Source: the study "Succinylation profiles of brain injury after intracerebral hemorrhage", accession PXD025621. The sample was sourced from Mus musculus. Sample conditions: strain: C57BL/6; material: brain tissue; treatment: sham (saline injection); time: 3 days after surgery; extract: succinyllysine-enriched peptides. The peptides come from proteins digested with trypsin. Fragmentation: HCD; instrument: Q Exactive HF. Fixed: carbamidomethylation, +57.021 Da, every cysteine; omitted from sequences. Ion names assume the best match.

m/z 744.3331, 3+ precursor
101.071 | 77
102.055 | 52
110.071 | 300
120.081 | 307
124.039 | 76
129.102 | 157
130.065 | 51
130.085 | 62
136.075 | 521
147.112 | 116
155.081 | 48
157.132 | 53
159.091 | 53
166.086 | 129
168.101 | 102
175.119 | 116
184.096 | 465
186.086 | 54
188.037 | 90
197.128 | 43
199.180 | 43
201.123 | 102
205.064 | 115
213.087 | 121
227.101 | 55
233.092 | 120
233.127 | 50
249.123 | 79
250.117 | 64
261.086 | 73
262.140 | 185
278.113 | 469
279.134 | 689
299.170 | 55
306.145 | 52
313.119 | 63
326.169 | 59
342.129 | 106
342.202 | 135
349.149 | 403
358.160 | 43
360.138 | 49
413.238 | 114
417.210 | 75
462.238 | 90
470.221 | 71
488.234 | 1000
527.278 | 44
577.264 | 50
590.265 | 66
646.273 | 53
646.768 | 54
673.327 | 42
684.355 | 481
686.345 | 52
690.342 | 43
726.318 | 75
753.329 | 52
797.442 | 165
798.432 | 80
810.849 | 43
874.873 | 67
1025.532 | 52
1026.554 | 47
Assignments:
y1+ +F 166.09
y2+ +M[Oxidation] 313.12
b2+ +K[Succinyl]E 358.16
b6+ 726.32
b10++ 646.27
b12++ +IT 753.33
b13++ +D 810.85
b14++ +Q 874.87
y2-CH4SO+ 249.12
y3-CH4SO+ 306.15
a1+ 201.12
imm(Q) 101.07
imm(E) 102.06
imm(H) 110.07
imm(F) 120.08
imm(W) 159.09
Plausible peptides: {"K[Succinyl]EGSSHNWQHITDQIGM[Oxidation]F": 0.40}
Observed mass: 2229.977 Da